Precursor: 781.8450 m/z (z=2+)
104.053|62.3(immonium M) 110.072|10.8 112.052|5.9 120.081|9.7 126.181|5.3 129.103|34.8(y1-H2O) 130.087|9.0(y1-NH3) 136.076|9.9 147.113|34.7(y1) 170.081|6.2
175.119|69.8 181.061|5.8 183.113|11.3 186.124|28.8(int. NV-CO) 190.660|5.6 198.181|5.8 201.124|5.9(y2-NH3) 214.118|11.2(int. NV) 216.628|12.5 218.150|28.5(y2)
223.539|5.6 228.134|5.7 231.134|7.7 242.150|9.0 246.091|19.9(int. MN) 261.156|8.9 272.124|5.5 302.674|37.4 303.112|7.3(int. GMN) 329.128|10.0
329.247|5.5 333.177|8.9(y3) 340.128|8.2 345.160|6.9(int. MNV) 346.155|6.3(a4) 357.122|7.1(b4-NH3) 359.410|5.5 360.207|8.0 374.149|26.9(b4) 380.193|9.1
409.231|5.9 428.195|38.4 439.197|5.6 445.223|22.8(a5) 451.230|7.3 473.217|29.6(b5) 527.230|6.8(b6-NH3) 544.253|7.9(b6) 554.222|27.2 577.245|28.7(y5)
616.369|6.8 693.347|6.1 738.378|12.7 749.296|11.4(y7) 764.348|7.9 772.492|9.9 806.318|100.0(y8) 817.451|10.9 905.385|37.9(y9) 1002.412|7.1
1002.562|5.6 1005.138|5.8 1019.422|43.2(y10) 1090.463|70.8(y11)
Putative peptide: AGMNVANVGGDEDDAK [confident, 99%]
Theoretical neutral mass: 1561.6678 Da | Error: +4.9 ppm | Explained intensity: 60% | Cleavages seen: 10 of 15 | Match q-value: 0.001 | Neutral mass: 1561.675 Da | Order not shown by the fragments: A1-N4, G10-D11, E12-D13

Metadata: Protease used: trypsin. Spectra were recorded on Q Exactive HF using HCD fragmentation.